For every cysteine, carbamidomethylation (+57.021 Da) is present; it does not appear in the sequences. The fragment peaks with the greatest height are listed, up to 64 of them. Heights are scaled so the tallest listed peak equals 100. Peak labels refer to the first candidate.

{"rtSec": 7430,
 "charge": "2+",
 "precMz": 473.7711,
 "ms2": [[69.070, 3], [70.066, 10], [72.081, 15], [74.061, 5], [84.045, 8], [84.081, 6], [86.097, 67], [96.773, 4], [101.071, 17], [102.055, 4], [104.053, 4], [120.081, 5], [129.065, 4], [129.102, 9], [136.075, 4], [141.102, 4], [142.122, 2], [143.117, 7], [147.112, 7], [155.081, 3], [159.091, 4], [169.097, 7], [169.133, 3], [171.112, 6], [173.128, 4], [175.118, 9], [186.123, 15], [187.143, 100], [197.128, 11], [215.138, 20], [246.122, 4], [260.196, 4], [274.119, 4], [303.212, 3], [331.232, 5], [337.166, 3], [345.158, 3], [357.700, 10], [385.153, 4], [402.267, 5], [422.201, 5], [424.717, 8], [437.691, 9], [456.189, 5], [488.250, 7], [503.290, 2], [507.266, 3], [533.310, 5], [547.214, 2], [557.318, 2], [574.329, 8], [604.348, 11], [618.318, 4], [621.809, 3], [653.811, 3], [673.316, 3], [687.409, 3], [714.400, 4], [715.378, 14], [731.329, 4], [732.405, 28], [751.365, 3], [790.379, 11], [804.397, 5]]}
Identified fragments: {"74.06": "a1", "84.05": "imm Q-NH3", "84.08": "imm K-NH3", "86.10": "imm L/I", "101.07": "imm Q", "104.05": "imm M", "129.10": "y1-H2O", "147.11": "y1", "187.14": "a2", "197.13": "b2-H2O", "215.14": "b2", "260.20": "y2", "274.12": "internal AMA", "331.23": "y3", "345.16": "internal AMAA", "402.27": "y4", "533.31": "y5", "604.35": "y6", "715.38": "y7-NH3", "732.41": "y7"}
Call: TIQAMAALK
How sure: 0.99
Elemental formula: C41H75N11O12S
Error: -4.3 ppm
Intensity explained: 59%
Bonds covered: 7 of 8
Stretches of unproven order: T1-I2

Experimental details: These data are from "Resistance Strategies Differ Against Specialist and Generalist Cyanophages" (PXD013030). The protein sample was treated with trypsin for digestion. Acquisition: HCD on Q Exactive.